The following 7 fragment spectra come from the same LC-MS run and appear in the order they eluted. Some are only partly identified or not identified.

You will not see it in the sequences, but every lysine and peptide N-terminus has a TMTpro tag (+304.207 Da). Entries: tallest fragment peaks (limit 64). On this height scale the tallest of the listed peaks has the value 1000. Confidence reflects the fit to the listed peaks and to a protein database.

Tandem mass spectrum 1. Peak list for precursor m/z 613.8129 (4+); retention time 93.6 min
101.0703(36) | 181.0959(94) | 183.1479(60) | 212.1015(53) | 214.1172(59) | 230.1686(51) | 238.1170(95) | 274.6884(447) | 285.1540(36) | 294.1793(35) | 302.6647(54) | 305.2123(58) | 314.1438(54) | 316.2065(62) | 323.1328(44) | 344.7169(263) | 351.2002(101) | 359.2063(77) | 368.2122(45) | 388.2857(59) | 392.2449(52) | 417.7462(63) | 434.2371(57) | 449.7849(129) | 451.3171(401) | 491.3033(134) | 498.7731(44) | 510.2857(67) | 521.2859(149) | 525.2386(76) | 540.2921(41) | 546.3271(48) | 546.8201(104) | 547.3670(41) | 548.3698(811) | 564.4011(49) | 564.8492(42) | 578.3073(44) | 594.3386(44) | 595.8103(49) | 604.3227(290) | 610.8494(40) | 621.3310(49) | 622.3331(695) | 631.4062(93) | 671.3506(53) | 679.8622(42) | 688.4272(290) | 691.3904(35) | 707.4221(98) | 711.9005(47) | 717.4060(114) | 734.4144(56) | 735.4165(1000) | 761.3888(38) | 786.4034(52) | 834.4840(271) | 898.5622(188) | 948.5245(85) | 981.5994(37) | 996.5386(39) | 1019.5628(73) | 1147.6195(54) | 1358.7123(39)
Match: SETLVNAQQT(+79.97)PLGT(+79.97)PK, confident, 98%
Molecular formula: C88[13C]14H174N22[15N]4O38P2 | Precursor neutral mass: 2451.222 Da
Marked peaks:
101.0703(36) <Imm-Q> | 181.0959(94) <?> | 183.1479(60) <?> | 212.1015(53) <?> | 214.1172(59) <internal VN> | 230.1686(51) <?> | 238.1170(95) <?> | 274.6884(447) <y_2^2> | 285.1540(36) <internal VNA> | 294.1793(35) <?> | 302.6647(54) <?> | 305.2123(58) <intact tag> | 314.1438(54) <internal NAQ> | 316.2065(62) <y_3-H3PO4^2> | 323.1328(44) <?> | 344.7169(263) <y_4-H3PO4^2> | 351.2002(101) <?> | 359.2063(77) <?> | 368.2122(45) <?> | 388.2857(59) <?> | 392.2449(52) <b_1> | 417.7462(63) <?> | 434.2371(57) <?> | 449.7849(129) <y_6-H3PO4^2> | 451.3171(401) <y_1> | 491.3033(134) <?> | 498.7731(44) <y_6^2> | 510.2857(67) <?> | 521.2859(149) <b_2> | 525.2386(76) <?> | 540.2921(41) <y_7-H3PO4^2> | 546.3271(48) <?> | 546.8201(104) <?> | 547.3670(41) <?> | 548.3698(811) <y_2> | 564.4011(49) <?> | 564.8492(42) <?> | 578.3073(44) <?> | 594.3386(44) <a_3> | 595.8103(49) <?> | 604.3227(290) <b_3-H2O> | 610.8494(40) <?> | 621.3310(49) <?> | 622.3331(695) <b_3> | 631.4062(93) <y_3-H3PO4> | 671.3506(53) <?> | 679.8622(42) <?> | 688.4272(290) <y_4-H3PO4> | 691.3904(35) <?> | 707.4221(98) <a_4> | 711.9005(47) <?> | 717.4060(114) <b_4-H2O> | 734.4144(56) <?> | 735.4165(1000) <b_4> | 761.3888(38) <?> | 786.4034(52) <y_4> | 834.4840(271) <b_5> | 898.5622(188) <y_6-H3PO4> | 948.5245(85) <b_6> | 981.5994(37) <?> | 996.5386(39) <y_6> | 1019.5628(73) <b_7> | 1147.6195(54) <b_8> | 1358.7123(39) <b_10-H3PO4>

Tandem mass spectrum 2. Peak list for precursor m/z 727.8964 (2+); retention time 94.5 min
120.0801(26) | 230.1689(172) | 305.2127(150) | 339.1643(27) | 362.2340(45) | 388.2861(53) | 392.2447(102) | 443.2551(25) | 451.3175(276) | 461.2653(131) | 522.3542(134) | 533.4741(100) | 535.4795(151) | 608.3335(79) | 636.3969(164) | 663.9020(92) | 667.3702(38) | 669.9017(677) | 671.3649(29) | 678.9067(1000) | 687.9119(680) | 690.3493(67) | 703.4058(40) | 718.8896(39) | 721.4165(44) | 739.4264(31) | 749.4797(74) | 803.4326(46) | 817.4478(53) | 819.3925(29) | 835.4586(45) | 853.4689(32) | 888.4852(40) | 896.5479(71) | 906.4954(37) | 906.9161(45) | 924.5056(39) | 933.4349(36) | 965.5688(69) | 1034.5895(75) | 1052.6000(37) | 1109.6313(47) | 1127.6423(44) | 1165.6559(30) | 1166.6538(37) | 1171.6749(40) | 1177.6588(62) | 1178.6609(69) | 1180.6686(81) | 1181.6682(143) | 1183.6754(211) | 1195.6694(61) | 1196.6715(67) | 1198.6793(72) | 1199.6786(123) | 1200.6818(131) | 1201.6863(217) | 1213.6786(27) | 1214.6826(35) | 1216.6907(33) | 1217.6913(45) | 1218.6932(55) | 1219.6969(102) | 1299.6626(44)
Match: SS(+79.97)FLNAK, confident, 99%
Molecular formula: C50[13C]14H106N11[15N]4O20P | Precursor neutral mass: 1453.778 Da
Marked peaks:
120.0801(26) <Imm-F> | 230.1689(172) <?> | 305.2127(150) <intact tag> | 339.1643(27) <?> | 362.2340(45) <?> | 388.2861(53) <?> | 392.2447(102) <b_1> | 443.2551(25) <?> | 451.3175(276) <y_1> | 461.2653(131) <b_2-H3PO4> | 522.3542(134) <y_2> | 533.4741(100) <?> | 535.4795(151) <?> | 608.3335(79) <b_3-H3PO4> | 636.3969(164) <y_3> | 663.9020(92) <?> | 667.3702(38) <?> | 669.9017(677) <?> | 671.3649(29) <?> | 678.9067(1000) <precursor-H3PO4^2> | 687.9119(680) <?> | 690.3493(67) <?> | 703.4058(40) <?> | 718.8896(39) <precursor-H2O^2> | 721.4165(44) <b_4-H3PO4> | 739.4264(31) <?> | 749.4797(74) <y_4> | 803.4326(46) <?> | 817.4478(53) <?> | 819.3925(29) <b_4> | 835.4586(45) <b_5-H3PO4> | 853.4689(32) <?> | 888.4852(40) <?> | 896.5479(71) <y_5> | 906.4954(37) <b_6-H3PO4> | 906.9161(45) <?> | 924.5056(39) <?> | 933.4349(36) <b_5> | 965.5688(69) <y_6-H3PO4> | 1034.5895(75) <?> | 1052.6000(37) <?> | 1109.6313(47) <?> | 1127.6423(44) <?> | 1165.6559(30) <?> | 1166.6538(37) <?> | 1171.6749(40) <?> | 1177.6588(62) <?> | 1178.6609(69) <?> | 1180.6686(81) <?> | 1181.6682(143) <?> | 1183.6754(211) <?> | 1195.6694(61) <?> | 1196.6715(67) <?> | 1198.6793(72) <?> | 1199.6786(123) <?> | 1200.6818(131) <?> | 1201.6863(217) <?> | 1213.6786(27) <?> | 1214.6826(35) <?> | 1216.6907(33) <?> | 1217.6913(45) <?> | 1218.6932(55) <?> | 1219.6969(102) <?> | 1299.6626(44) <?>

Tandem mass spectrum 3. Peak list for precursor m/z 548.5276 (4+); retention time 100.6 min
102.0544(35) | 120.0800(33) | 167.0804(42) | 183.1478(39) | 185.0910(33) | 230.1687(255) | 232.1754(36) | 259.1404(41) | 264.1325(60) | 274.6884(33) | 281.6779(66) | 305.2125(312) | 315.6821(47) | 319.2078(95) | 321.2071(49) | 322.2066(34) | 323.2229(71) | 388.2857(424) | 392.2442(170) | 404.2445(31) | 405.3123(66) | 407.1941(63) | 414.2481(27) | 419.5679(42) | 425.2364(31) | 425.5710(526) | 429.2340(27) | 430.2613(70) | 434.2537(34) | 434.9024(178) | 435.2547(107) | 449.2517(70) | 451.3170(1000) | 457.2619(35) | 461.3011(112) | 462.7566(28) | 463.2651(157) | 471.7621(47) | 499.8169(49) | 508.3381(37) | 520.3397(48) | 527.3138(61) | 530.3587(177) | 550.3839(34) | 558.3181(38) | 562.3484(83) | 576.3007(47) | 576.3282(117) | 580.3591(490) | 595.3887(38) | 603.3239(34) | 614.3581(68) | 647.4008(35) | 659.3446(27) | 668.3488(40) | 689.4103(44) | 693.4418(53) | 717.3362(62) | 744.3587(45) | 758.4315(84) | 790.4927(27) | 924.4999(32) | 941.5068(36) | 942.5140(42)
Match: SPSLS(+79.97)PSPPS(+79.97)PIEK, possible, 60%; alternatively SPSLS(+79.97)PSPPS(+79.97)PLEK, unlikely, 20%; alternatively SPSLSPS(+79.97)PPS(+79.97)PIEK, unlikely, 15%
Precursor neutral mass: 2190.081 Da
Marked peaks for the first candidate:
102.0544(35) <Imm-E> | 120.0800(33) <?> | 167.0804(42) <internal PS-H2O> | 183.1478(39) <?> | 185.0910(33) <internal PS> | 230.1687(255) <?> | 232.1754(36) <?> | 259.1404(41) <?> | 264.1325(60) <?> | 274.6884(33) <?> | 281.6779(66) <y_2-H2O^2> | 305.2125(312) <intact tag> | 315.6821(47) <?> | 319.2078(95) <?> | 321.2071(49) <?> | 322.2066(34) <?> | 323.2229(71) <?> | 388.2857(424) <?> | 392.2442(170) <b_1> | 404.2445(31) <?> | 405.3123(66) <?> | 407.1941(63) <?> | 414.2481(27) <?> | 419.5679(42) <?> | 425.2364(31) <?> | 425.5710(526) <?> | 429.2340(27) <?> | 430.2613(70) <y_5-H3PO4^2> | 434.2537(34) <?> | 434.9024(178) <?> | 435.2547(107) <?> | 449.2517(70) <?> | 451.3170(1000) <y_1> | 457.2619(35) <?> | 461.3011(112) <a_2> | 462.7566(28) <?> | 463.2651(157) <?> | 471.7621(47) <?> | 499.8169(49) <?> | 508.3381(37) <?> | 520.3397(48) <?> | 527.3138(61) <y_7-H3PO4^2> | 530.3587(177) <?> | 550.3839(34) <?> | 558.3181(38) <b_3-H2O> | 562.3484(83) <y_2-H2O> | 576.3007(47) <y_7^2> | 576.3282(117) <b_3> | 580.3591(490) <y_2> | 595.3887(38) <?> | 603.3239(34) <?> | 614.3581(68) <?> | 647.4008(35) <?> | 659.3446(27) <y_9-H2O^2> | 668.3488(40) <y_9^2> | 689.4103(44) <b_4> | 693.4418(53) <y_3> | 717.3362(62) <?> | 744.3587(45) <?> | 758.4315(84) <b_5-H3PO4> | 790.4927(27) <y_4> | 924.4999(32) <?> | 941.5068(36) <?> | 942.5140(42) <b_7-H3PO4>

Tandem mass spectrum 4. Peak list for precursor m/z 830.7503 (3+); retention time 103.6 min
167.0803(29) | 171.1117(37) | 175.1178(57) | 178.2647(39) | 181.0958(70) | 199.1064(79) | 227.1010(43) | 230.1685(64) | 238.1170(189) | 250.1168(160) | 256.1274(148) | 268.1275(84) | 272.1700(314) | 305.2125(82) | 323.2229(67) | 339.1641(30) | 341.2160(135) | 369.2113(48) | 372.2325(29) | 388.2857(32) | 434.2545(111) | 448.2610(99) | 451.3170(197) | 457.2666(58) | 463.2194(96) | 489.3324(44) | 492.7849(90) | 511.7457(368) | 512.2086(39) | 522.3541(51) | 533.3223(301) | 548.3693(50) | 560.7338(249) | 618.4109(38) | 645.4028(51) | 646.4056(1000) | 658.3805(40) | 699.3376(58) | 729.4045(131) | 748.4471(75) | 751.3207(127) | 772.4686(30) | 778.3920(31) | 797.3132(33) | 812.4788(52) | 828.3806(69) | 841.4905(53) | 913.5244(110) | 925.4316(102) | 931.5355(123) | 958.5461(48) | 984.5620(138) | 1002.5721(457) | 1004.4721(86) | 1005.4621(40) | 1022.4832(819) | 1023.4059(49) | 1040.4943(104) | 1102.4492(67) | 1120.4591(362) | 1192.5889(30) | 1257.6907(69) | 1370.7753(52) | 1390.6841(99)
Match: EVLPSTAPTGIPPETQES(+79.97)PR, probable, 95%
Molecular formula: C99[13C]7H174N25[15N]2O39P | Precursor neutral mass: 2489.229 Da
Marked peaks:
167.0803(29) <?> | 171.1117(37) <internal GI> | 175.1178(57) <y_1> | 178.2647(39) <?> | 181.0958(70) <internal PT-H2O> | 199.1064(79) <internal PT> | 227.1010(43) <internal PE> | 230.1685(64) <?> | 238.1170(189) <internal PTG-H2O> | 250.1168(160) <?> | 256.1274(148) <internal PTG> | 268.1275(84) <?> | 272.1700(314) <y_2> | 305.2125(82) <intact tag> | 323.2229(67) <?> | 339.1641(30) <?> | 341.2160(135) <?> | 369.2113(48) <internal PTGI> | 372.2325(29) <?> | 388.2857(32) <?> | 434.2545(111) <b_1> | 448.2610(99) <?> | 451.3170(197) <?> | 457.2666(58) <?> | 463.2194(96) <y_8-H3PO4^2> | 489.3324(44) <?> | 492.7849(90) <?> | 511.7457(368) <y_9-H3PO4^2> | 512.2086(39) <y_8^2> | 522.3541(51) <?> | 533.3223(301) <b_2> | 548.3693(50) <?> | 560.7338(249) <y_9^2> | 618.4109(38) <a_3> | 645.4028(51) <?> | 646.4056(1000) <b_3> | 658.3805(40) <?> | 699.3376(58) <y_6-H3PO4> | 729.4045(131) <?> | 748.4471(75) <?> | 751.3207(127) <?> | 772.4686(30) <?> | 778.3920(31) <?> | 797.3132(33) <y_6> | 812.4788(52) <b_5-H2O> | 828.3806(69) <y_7-H3PO4> | 841.4905(53) <?> | 913.5244(110) <b_6-H2O> | 925.4316(102) <y_8-H3PO4> | 931.5355(123) <b_6> | 958.5461(48) <?> | 984.5620(138) <b_7-H2O> | 1002.5721(457) <b_7> | 1004.4721(86) <?> | 1005.4621(40) <?> | 1022.4832(819) <y_9-H3PO4> | 1023.4059(49) <y_8> | 1040.4943(104) <?> | 1102.4492(67) <y_9-H2O> | 1120.4591(362) <y_9> | 1192.5889(30) <y_11-H3PO4> | 1257.6907(69) <b_10> | 1370.7753(52) <b_11> | 1390.6841(99) <y_13-H3PO4>

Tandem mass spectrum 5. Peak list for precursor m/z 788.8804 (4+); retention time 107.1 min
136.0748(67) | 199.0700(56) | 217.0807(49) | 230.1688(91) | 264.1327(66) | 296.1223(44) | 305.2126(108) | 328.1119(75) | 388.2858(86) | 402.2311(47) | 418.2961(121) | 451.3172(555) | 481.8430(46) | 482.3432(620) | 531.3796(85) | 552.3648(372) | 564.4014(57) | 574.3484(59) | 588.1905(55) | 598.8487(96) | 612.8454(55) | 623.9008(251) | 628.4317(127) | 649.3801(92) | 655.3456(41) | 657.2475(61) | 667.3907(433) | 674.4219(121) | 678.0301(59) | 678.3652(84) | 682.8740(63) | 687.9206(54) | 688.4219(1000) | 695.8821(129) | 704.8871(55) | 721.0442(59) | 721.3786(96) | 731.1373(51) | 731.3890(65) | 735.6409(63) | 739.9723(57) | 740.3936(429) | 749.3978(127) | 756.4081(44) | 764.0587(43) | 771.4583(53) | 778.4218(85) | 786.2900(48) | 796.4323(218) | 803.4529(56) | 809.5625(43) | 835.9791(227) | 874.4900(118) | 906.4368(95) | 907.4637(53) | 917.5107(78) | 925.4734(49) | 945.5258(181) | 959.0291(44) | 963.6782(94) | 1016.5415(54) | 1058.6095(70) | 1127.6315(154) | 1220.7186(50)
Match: LLKPGEEPS(+79.97)EYT(+79.97)DEEDTK, likely, 75%; alternatively LLKPGEEPS(+79.97)EY(+79.97)TDEEDTK, unlikely, 20%
Positional isomers that this scan does not fully resolve.
Precursor neutral mass: 3151.492 Da
Marked peaks for the first candidate:
136.0748(67) <Imm-Y> | 199.0700(56) <internal DT-H2O> | 217.0807(49) <internal DT> | 230.1688(91) <?> | 264.1327(66) <?> | 296.1223(44) <?> | 305.2126(108) <intact tag> | 328.1119(75) <?> | 388.2858(86) <?> | 402.2311(47) <?> | 418.2961(121) <b_1> | 451.3172(555) <y_1> | 481.8430(46) <?> | 482.3432(620) <b_3^2> | 531.3796(85) <b_2> | 552.3648(372) <y_2> | 564.4014(57) <?> | 574.3484(59) <?> | 588.1905(55) <?> | 598.8487(96) <?> | 612.8454(55) <?> | 623.9008(251) <b_6^2> | 628.4317(127) <?> | 649.3801(92) <y_3-H2O> | 655.3456(41) <?> | 657.2475(61) <?> | 667.3907(433) <y_3> | 674.4219(121) <?> | 678.0301(59) <?> | 678.3652(84) <?> | 682.8740(63) <?> | 687.9206(54) <?> | 688.4219(1000) <b_7^2> | 695.8821(129) <?> | 704.8871(55) <?> | 721.0442(59) <?> | 721.3786(96) <?> | 731.1373(51) <?> | 731.3890(65) <?> | 735.6409(63) <?> | 739.9723(57) <?> | 740.3936(429) <?> | 749.3978(127) <?> | 756.4081(44) <?> | 764.0587(43) <?> | 771.4583(53) <b_9-H3PO4^2> | 778.4218(85) <y_4-H2O> | 786.2900(48) <?> | 796.4323(218) <y_4> | 803.4529(56) <?> | 809.5625(43) <?> | 835.9791(227) <b_10-H3PO4^2> | 874.4900(118) <?> | 906.4368(95) <?> | 907.4637(53) <y_5-H2O> | 917.5107(78) <b_11-H3PO4^2> | 925.4734(49) <y_5> | 945.5258(181) <?> | 959.0291(44) <?> | 963.6782(94) <b_3> | 1016.5415(54) <?> | 1058.6095(70) <?> | 1127.6315(154) <?> | 1220.7186(50) <?>

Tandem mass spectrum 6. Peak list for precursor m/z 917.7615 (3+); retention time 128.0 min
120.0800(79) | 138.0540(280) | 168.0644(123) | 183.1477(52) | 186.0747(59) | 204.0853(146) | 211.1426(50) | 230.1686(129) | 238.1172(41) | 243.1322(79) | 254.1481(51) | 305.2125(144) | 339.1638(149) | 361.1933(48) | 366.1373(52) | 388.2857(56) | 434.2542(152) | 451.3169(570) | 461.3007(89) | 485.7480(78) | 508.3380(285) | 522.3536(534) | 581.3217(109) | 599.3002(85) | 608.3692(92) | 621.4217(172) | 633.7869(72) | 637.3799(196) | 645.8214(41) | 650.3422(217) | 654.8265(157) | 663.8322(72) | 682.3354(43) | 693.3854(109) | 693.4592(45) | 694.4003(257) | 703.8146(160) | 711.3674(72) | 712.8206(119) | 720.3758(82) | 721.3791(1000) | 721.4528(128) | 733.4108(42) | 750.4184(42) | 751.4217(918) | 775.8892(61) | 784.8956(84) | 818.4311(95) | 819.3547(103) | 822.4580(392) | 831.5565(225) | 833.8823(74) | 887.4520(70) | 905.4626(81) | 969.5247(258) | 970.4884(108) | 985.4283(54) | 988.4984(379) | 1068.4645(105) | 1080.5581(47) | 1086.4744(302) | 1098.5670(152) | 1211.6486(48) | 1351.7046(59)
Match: EFS(+79.97)APST(+79.97)PTGTLEFAGGDAK, likely, 80%; alternatively EFS(+79.97)APS(+79.97)TPTGTLEFAGGDAK, unlikely, 5%; alternatively EFS(+79.97)APSTPTGT(+79.97)LEFAGGDAK, unlikely, 5%; alternatively EFS(+79.97)APSTPT(+79.97)GTLEFAGGDAK, unlikely, 5%
Positional isomers that this scan does not fully resolve.
Precursor neutral mass: 2750.263 Da
Marked peaks for the first candidate:
120.0800(79) <Imm-F> | 138.0540(280) <?> | 168.0644(123) <?> | 183.1477(52) <?> | 186.0747(59) <?> | 204.0853(146) <?> | 211.1426(50) <?> | 230.1686(129) <?> | 238.1172(41) <?> | 243.1322(79) <internal LE> | 254.1481(51) <?> | 305.2125(144) <intact tag> | 339.1638(149) <?> | 361.1933(48) <?> | 366.1373(52) <?> | 388.2857(56) <?> | 434.2542(152) <b_1> | 451.3169(570) <y_1> | 461.3007(89) <?> | 485.7480(78) <?> | 508.3380(285) <?> | 522.3536(534) <y_2> | 581.3217(109) <b_2> | 599.3002(85) <internal PTGTLE> | 608.3692(92) <?> | 621.4217(172) <?> | 633.7869(72) <?> | 637.3799(196) <y_3> | 645.8214(41) <?> | 650.3422(217) <b_3-H3PO4> | 654.8265(157) <?> | 663.8322(72) <?> | 682.3354(43) <?> | 693.3854(109) <?> | 693.4592(45) <?> | 694.4003(257) <y_4> | 703.8146(160) <?> | 711.3674(72) <?> | 712.8206(119) <?> | 720.3758(82) <?> | 721.3791(1000) <b_4-H3PO4> | 721.4528(128) <?> | 733.4108(42) <y_5-H2O> | 750.4184(42) <?> | 751.4217(918) <y_5> | 775.8892(61) <?> | 784.8956(84) <?> | 818.4311(95) <b_5-H3PO4> | 819.3547(103) <b_4> | 822.4580(392) <y_6> | 831.5565(225) <?> | 833.8823(74) <?> | 887.4520(70) <?> | 905.4626(81) <b_6-H3PO4> | 969.5247(258) <y_7> | 970.4884(108) <?> | 985.4283(54) <b_6-H2O> | 988.4984(379) <?> | 1068.4645(105) <?> | 1080.5581(47) <y_8-H2O> | 1086.4744(302) <b_7-H3PO4> | 1098.5670(152) <y_8> | 1211.6486(48) <y_9> | 1351.7046(59) <y_11-H2O>

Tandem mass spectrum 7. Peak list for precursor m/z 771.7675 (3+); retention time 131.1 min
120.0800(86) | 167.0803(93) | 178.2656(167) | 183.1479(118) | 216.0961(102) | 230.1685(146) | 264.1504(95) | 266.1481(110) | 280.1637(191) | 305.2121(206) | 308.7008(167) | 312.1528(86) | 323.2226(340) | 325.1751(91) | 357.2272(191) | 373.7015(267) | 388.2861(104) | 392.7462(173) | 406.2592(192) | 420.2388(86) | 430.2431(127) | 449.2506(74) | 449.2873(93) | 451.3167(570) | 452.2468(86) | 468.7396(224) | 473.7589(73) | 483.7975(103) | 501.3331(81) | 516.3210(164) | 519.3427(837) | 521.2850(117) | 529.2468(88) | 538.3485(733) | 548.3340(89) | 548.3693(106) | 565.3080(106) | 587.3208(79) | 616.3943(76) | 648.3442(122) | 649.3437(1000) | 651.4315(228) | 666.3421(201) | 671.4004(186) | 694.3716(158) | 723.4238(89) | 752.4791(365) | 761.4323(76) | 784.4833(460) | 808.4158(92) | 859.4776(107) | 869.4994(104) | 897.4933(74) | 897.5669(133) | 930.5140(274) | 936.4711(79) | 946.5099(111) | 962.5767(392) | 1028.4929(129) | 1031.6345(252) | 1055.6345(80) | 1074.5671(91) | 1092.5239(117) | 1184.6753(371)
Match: TLPPAISAEPS(+79.97)ITLSK, confident, 99%
Molecular formula: C89[13C]14H176N19[15N]4O33P | Precursor neutral mass: 2312.281 Da
Marked peaks:
120.0800(86) <?> | 167.0803(93) <?> | 178.2656(167) <?> | 183.1479(118) <?> | 216.0961(102) <?> | 230.1685(146) <?> | 264.1504(95) <?> | 266.1481(110) <internal PPA> | 280.1637(191) <?> | 305.2121(206) <intact tag> | 308.7008(167) <?> | 312.1528(86) <?> | 323.2226(340) <?> | 325.1751(91) <?> | 357.2272(191) <?> | 373.7015(267) <?> | 388.2861(104) <?> | 392.7462(173) <?> | 406.2592(192) <b_1> | 420.2388(86) <?> | 430.2431(127) <?> | 449.2506(74) <?> | 449.2873(93) <?> | 451.3167(570) <y_1> | 452.2468(86) <?> | 468.7396(224) <?> | 473.7589(73) <?> | 483.7975(103) <?> | 501.3331(81) <b_2-H2O> | 516.3210(164) <y_7-H3PO4^2> | 519.3427(837) <b_2> | 521.2850(117) <?> | 529.2468(88) <?> | 538.3485(733) <y_2> | 548.3340(89) <?> | 548.3693(106) <?> | 565.3080(106) <y_7^2> | 587.3208(79) <?> | 616.3943(76) <b_3> | 648.3442(122) <?> | 649.3437(1000) <?> | 651.4315(228) <y_3> | 666.3421(201) <?> | 671.4004(186) <?> | 694.3716(158) <?> | 723.4238(89) <?> | 752.4791(365) <y_4> | 761.4323(76) <?> | 784.4833(460) <b_5> | 808.4158(92) <?> | 859.4776(107) <?> | 869.4994(104) <?> | 897.4933(74) <?> | 897.5669(133) <b_6> | 930.5140(274) <?> | 936.4711(79) <?> | 946.5099(111) <?> | 962.5767(392) <?> | 1028.4929(129) <?> | 1031.6345(252) <y_7-H3PO4> | 1055.6345(80) <b_8> | 1074.5671(91) <?> | 1092.5239(117) <?> | 1184.6753(371) <b_9>

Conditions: Experimental condition: fraction: 5. For digestion, trypsin was used. MS2 fragmentation method: HCD.